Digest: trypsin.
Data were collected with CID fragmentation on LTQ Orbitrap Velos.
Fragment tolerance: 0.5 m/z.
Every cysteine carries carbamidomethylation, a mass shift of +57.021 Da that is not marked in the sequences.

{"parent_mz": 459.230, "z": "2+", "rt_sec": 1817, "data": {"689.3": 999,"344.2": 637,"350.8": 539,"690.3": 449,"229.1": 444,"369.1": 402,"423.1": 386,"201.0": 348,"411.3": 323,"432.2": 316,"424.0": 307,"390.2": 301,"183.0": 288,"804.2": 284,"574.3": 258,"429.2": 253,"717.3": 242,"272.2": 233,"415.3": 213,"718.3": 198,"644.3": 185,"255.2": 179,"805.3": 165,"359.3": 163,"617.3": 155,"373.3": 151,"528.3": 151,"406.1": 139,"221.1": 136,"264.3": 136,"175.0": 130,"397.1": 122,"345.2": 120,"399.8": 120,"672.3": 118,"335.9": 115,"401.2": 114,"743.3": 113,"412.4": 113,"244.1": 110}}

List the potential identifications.
LDDLAKGDA
Confidence: 98%

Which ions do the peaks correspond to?
689.3 y7, 344.2 b3, 690.3 y7 iso1, 229.1 b2, 201.0 a2, 390.2 y4, 804.2 y8, 574.3 y6, 429.2 a4, 805.3 y8 iso1, 528.3 b5

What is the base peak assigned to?
Peak at m/z 689.3, assigned y7: the last 7 residues (DLAKGDA), charge 1+.

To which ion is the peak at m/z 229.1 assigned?
The signal at m/z 229.1 is annotated b2: the first 2 residues (LD), charge 1+.

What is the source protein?
Ancillary SecYEG translocon subunit (PP_0855, Q88PJ5), residues 205 to 213.

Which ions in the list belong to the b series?
b2, b3 and b5.